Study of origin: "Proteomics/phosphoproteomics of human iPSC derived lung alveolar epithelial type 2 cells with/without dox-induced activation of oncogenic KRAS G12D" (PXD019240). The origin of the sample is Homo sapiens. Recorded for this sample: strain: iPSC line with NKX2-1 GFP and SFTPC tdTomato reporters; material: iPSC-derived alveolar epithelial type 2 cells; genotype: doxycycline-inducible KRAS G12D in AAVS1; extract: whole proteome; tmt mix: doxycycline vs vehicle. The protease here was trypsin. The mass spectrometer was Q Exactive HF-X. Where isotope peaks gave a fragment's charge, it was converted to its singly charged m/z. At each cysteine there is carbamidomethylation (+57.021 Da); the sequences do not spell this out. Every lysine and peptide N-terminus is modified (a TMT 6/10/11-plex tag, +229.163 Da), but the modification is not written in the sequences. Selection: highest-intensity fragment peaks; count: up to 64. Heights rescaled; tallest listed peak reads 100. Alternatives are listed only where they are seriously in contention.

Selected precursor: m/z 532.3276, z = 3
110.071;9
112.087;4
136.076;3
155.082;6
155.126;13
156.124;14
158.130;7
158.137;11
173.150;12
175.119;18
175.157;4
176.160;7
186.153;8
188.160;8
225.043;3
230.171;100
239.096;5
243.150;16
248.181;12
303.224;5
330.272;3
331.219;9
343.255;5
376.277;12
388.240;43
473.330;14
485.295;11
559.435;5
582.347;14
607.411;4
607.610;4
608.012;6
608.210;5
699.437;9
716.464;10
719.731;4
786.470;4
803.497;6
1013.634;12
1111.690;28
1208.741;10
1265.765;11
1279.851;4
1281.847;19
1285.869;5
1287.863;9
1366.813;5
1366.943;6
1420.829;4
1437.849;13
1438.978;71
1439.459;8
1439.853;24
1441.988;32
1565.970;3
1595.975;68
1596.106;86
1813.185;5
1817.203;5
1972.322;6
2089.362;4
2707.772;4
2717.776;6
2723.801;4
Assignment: TGPPPISPSKR (very high, 99%)
Precursor error: +0.1 ppm; Explained intensity: 28%; Protein: Transcription cofactor vestigial-like protein 4 (VGLL4, Q14135); Protein positions: 46-56; Protein's organism: Homo sapiens
Ions assigned: {"y1": 175.119, "y4": 716.464, "y5": 803.497, "y7": 1013.634, "b1": 331.219, "b2": 388.240, "b3": 485.295, "b4": 582.347, "y4-NH3": 699.437, "y5-NH3": 786.470, "a1": 303.224, "immonium R-NH3": 112.087, "tag ion": 230.171}